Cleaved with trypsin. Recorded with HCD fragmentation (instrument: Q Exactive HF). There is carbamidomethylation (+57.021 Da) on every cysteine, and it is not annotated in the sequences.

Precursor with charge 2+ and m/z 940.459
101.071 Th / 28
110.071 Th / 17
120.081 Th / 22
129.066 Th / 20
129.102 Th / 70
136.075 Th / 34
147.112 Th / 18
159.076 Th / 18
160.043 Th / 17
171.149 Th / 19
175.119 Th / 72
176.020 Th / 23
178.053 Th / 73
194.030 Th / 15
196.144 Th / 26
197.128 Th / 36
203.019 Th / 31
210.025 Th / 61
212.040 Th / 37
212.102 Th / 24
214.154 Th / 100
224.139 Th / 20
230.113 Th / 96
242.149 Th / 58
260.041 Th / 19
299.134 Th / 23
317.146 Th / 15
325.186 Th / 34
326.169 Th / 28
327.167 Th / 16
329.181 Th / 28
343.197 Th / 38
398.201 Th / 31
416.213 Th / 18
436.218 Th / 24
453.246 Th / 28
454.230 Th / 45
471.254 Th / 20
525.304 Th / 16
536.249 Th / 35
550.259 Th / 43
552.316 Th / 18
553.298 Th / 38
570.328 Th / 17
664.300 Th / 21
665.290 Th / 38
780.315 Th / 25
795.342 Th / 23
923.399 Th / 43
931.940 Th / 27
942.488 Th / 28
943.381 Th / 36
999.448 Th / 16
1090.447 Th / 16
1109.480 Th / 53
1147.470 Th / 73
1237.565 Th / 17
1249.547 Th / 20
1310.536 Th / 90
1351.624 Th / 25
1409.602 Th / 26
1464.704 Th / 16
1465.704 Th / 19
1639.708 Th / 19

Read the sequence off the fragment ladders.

With m/z 940.459 and charge 2+, the precursor has a neutral mass of 1878.903 Da.

y ladder, read from the C-terminal end, beginning with water plus a proton (19.018):
y1 175.119: +156.101 = R
y 550.259: +375.140 = residues left unassigned
y 664.300: +114.041 = N
y 795.342: +131.042 = M
y 923.399: +128.057 = Q
y 1109.480: +186.081 = W
y 1237.565: +128.085 = K
y 1351.624: +114.059 = N
y 1464.704: +113.080 = L/I
MH+ - last y ion: 415.21 = residues left unassigned

b series, reading in from the N-terminus, initial value a proton (1.007):
b2 159.076: +158.069 = a gap (could be A + S, or G + T, in either order)
b3 230.113: +71.037 = A
b4 317.146: +87.033 = S
b5 416.213: +99.067 = V

What the steps support is [158.069]ASVLNKWQMN[375.140]R; they leave the rest open. Mass does not tell L from I, so L stands for either.

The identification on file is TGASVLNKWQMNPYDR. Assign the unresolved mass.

TG accounts for the 158.069 gap (calc. 158.069).
PYD accounts for the 375.140 gap (calc. 375.143).
Whole peptide: calculated 1878.905 Da, measured 1878.903.

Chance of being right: 0.99
Annotation: 175.119 (y1), 550.259 (y4), 664.300 (y5), 795.342 (y6), 923.399 (y7), 1109.480 (y8), 1237.565 (y9), 1351.624 (y10), 1464.704 (y11), 159.076 (b2), 230.113 (b3), 317.146 (b4), 416.213 (b5), 212.102 (b3-H2O), 299.134 (b4-H2O), 398.201 (b5-H2O), 931.940 (prec-NH3(2+)), 101.071 (Q immonium), 136.075 (Y immonium), 1465.704 (y11 13C)